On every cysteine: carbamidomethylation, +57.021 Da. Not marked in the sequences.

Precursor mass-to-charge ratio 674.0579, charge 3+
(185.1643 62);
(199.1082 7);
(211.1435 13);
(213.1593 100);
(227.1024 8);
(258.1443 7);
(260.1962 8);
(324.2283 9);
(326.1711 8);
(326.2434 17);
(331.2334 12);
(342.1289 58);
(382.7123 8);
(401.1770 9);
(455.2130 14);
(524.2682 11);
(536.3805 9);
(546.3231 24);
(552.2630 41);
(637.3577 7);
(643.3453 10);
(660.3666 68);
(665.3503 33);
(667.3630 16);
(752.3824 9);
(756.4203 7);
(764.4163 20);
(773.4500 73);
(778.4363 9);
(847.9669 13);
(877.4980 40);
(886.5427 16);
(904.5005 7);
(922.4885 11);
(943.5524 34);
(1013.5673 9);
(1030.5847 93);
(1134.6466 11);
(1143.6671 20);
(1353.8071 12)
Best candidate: VLLPEDPLISGLLNSQALK
Posterior probability: 99%
Modifications: none; Precursor error: -4.8 ppm; Observed mass: 2019.152 Da; Residues the ladder does not order: V1-L2, P4-D6, S15-Q16, L18-K19
Peak assignments: 260.1962 is y2+, 331.2334 is y3+, 546.3231 is y5+, 660.3666 is y6+, 773.4500 is y7+, 943.5524 is y9+, 1030.5847 is y10+, 1143.6671 is y11+, 1353.8071 is y13+, 847.9669 is y16++, 213.1593 is b2+, 326.2434 is b3+, 667.3630 is b6+, 764.4163 is b7+, 877.4980 is b8+, 1134.6466 is b11+, 643.3453 is y6-NH3+, 756.4203 is y7-NH3+, 1013.5673 is y10-NH3+, 185.1643 is a2+, 199.1082 is int PE-CO, 211.1435 is int LP, 227.1024 is int PE, 258.1443 is int ISG, 324.2283 is int LLP, 326.1711 is int DPL, 342.1289 is int PED, 401.1770 is int NSQA, 455.2130 is int LPED, 552.2630 is int PEDPL, 665.3503 is int PEDPLI

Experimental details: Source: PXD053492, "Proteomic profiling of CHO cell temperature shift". Source species: Cricetulus griseus. The study asks how lowering culture temperature changes the proteome of a monoclonal antibody-producing CHO-K1 cell line. Shake-flask cultures were grown at 37 °C, and after 48 h some flasks were shifted to 31 °C while the others stayed at 37 °C. Cells were sampled for label-free LC-MS/MS proteomics. Cells were lysed in RIPA buffer with sonication, then digested with trypsin by semi-automated SP3. Peptides were separated by nano C18 reversed-phase LC with a 150 min gradient and analysed by Orbitrap DDA (top 20 HCD) in positive mode. Experimental condition: strain: CHO-K1 (monoclonal antibody producing); material: cells; medium: SFM-II; treatment: 37 °C (no shift). The enzyme used for digestion was trypsin. Recorded with HCD fragmentation (instrument: Orbitrap Eclipse).